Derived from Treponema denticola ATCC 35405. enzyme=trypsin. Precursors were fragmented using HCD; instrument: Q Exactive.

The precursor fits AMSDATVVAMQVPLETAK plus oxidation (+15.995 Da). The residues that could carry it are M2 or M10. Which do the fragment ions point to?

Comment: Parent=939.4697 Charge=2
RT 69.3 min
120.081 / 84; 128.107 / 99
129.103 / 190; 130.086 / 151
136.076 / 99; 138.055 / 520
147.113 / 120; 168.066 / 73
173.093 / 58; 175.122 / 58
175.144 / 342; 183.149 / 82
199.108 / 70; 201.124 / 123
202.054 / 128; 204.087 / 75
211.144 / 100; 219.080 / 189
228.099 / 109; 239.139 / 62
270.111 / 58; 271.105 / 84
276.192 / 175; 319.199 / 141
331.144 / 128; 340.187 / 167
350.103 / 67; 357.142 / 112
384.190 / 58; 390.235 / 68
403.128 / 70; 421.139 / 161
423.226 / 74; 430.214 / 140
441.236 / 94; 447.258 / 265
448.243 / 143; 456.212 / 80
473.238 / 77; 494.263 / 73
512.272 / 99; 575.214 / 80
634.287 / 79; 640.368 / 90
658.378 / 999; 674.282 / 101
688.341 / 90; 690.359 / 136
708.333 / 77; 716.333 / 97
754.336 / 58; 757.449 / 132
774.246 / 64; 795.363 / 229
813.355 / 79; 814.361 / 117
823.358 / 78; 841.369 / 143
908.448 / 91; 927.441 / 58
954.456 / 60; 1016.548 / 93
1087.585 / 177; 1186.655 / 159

The answer is M2, corresponding to AM[Oxidation]SDATVVAMQVPLETAK. Placement on M2 fits b2+ at 219.080, b4+ at 421.139 and y10+ at 1087.585; placement on M10 does not.

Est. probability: 0.99
Fragment assignments: 129.103 y1-H2O+, 130.086 y1-NH3+, 147.113 y1+, 201.124 y2-NH3+, 219.080 b2+, 319.199 y3+, 331.144 internal AMQ, 340.187 internal PLE, 350.103 internal M[Oxidation]SD, 357.142 b4-CH4SO+, 403.128 b4-H2O+, 421.139 b4+, 430.214 internal VAMQ, 441.236 internal PLET, 448.243 y4+, 512.272 internal PLETA, 575.214 b6-H2O+, 640.368 y6-H2O+, 658.378 y6+, 674.282 b7-H2O+, 757.449 y7+, 1016.548 y9+, 1087.585 y10+, 1186.655 y11+